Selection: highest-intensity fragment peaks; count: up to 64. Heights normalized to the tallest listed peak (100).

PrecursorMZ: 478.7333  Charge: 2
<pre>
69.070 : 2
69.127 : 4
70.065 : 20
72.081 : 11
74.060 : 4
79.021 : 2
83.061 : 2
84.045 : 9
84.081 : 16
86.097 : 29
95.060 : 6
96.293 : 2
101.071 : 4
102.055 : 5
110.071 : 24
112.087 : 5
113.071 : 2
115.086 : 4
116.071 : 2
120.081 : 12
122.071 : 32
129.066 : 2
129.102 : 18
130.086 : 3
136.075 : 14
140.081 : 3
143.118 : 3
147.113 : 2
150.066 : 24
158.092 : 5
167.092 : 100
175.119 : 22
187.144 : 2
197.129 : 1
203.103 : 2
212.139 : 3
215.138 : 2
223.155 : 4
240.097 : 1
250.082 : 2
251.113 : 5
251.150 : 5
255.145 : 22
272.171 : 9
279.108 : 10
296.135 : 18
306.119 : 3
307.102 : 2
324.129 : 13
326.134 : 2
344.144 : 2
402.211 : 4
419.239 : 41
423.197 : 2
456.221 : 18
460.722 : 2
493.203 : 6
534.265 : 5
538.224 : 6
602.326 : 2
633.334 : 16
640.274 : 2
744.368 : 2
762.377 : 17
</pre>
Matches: {"(cam)-HEVDFPR": "medium", "H(cam)EVDFPR": "very low"}
The site of the modification is ambiguous.
Protein match: L-serine dehydratase 1 (sdaA, P16095)
Taxon: Escherichia coli
Measured neutral mass: 955.452 Da
Explained peaks (top candidate): 70.065 [Imm-P] | 72.081 [Imm-V] | 84.045 [Imm-E-H2O] | 102.055 [Imm-E] | 110.071 [Imm-H] | 112.087 [Imm-R-NH3] | 120.081 [Imm-F] | 158.092 [y1-NH3] | 167.092 [a1] | 175.119 [y1] | 255.145 [y2-NH3] | 272.171 [y2] | 296.135 [a2] | 306.119 [b2-H2O] | 324.129 [b2] | 326.134 [int(EVD-H2O)] | 344.144 [int(EVD)] | 402.211 [y3-NH3] | 419.239 [y3] | 423.197 [b3] | 534.265 [y4] | 538.224 [b4] | 633.334 [y5] | 744.368 [y6-H2O] | 762.377 [y6]

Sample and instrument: The sample was prepared from Escherichia coli. Cleaved with trypsin. Instrument used: Q Exactive. Fragmentation used: HCD.